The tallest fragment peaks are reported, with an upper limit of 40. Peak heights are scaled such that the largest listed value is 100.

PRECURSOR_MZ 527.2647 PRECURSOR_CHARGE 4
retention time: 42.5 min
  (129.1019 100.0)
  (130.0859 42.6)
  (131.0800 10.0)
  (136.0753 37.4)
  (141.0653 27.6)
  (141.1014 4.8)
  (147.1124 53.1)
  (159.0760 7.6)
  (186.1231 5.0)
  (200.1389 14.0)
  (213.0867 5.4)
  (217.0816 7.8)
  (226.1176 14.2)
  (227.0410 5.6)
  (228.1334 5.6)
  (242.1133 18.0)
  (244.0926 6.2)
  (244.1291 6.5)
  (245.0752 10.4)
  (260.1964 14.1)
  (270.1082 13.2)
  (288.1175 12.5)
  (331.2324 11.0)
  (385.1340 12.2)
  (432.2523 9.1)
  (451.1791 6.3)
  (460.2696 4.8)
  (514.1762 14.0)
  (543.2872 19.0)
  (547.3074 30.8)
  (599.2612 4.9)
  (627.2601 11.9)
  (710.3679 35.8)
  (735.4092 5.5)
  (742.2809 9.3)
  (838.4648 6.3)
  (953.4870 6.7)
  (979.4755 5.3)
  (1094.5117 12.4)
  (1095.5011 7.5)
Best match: (+57.02)-KAGTQIENIDEDFRDGLK (35%)
Measured neutral mass: 2105.030 Da
Peak labels: 129.1019 is y1-H2O, 130.0859 is y1-NH3, 147.1124 is y1, 186.1231 is b1, 260.1964 is y2, 543.2872 is b5, 735.4092 is y6, 979.4755 is y8, 1094.5117 is y9

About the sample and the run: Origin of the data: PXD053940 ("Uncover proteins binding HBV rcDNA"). In terms of species, the sample is from Homo sapiens. Biotinylated HBV rcDNA on streptavidin magnetic beads incubated 5 min with HepG2-NTCP-K7 extract; washed, proteins eluted in 8 M urea, digested; LC-MS/MS on Orbitrap Exploris 480. For digestion, trypsin was used. Instrument = Orbitrap Exploris 480; fragmentation = HCD.